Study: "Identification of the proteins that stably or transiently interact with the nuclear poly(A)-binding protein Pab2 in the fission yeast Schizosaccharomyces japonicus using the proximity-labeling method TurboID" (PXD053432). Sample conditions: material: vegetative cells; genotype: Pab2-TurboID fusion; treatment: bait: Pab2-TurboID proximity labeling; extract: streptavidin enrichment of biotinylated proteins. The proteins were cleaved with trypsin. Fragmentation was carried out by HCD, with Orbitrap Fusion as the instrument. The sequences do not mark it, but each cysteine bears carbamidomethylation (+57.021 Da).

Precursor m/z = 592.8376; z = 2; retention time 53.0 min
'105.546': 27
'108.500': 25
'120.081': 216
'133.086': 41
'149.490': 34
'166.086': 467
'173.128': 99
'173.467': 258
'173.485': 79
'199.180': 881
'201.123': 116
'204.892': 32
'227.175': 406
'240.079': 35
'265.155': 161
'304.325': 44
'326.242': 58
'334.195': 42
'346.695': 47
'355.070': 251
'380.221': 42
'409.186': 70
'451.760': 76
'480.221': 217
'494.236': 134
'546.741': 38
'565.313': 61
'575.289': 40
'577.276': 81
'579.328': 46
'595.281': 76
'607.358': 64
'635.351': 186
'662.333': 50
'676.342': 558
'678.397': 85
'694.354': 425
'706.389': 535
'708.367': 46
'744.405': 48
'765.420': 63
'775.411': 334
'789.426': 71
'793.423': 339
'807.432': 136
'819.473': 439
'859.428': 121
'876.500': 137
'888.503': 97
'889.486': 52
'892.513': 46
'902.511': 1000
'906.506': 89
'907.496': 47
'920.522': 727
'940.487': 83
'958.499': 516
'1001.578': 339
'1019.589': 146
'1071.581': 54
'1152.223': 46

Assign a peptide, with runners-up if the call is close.
LIVDGHAITVF (very high, 99%)

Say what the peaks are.
166.086 y1+
265.155 y2+
744.405 y7+
859.428 y8+
958.499 y9+
1071.581 y10+
227.175 b2+
326.242 b3+
635.351 b6+
706.389 b7+
819.473 b8+
920.522 b9+
1019.589 b10+
940.487 y9-H2O+
902.511 b9-H2O+
451.760 b9-H2O++
1001.578 b10-H2O+
199.180 a2+
607.358 a6+
678.397 a7+
173.128 internal TV-CO
201.123 internal TV
409.186 internal VDGH
120.081 imm. F

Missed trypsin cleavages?
It has none.

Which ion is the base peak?
m/z 902.511 is identified as b9-H2O+, representing the first 9 residues (LIVDGHAIT), charge 1+ after loss of water.

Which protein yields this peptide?
Glyceraldehyde-3-phosphate dehydrogenase (SJAG_06622, T0S0Y2), residues 67 to 77.